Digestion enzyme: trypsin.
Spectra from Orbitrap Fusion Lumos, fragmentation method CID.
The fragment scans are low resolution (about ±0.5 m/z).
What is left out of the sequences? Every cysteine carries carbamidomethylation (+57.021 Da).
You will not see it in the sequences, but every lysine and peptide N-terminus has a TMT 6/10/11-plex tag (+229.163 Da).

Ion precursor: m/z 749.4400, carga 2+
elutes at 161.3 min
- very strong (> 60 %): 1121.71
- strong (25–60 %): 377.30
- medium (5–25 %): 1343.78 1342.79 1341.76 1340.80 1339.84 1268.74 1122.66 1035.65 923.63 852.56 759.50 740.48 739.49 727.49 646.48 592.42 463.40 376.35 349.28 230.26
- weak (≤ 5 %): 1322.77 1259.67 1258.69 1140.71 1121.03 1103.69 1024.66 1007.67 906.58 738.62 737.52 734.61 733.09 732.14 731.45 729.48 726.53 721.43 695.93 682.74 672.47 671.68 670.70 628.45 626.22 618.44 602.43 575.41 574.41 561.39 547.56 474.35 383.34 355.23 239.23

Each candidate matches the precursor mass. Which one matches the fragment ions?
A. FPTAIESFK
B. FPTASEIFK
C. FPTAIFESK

Answer: C (FPTAIFESK). b and y ions matched: 13 for A, 13 for B and 16 for C.

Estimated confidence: 99%
Peaks accounted for:
349.28 a1
376.35 y1
377.30 b1
463.40 y2
474.35 b2
561.39 y8++
592.42 y3
618.44 a4
628.45 b4-H2O
646.48 b4
731.45 a5
739.49 y4
759.50 b5
852.56 y5
923.63 y6
1024.66 y7
1035.65 b7
1103.69 y8-H2O
1121.71 y8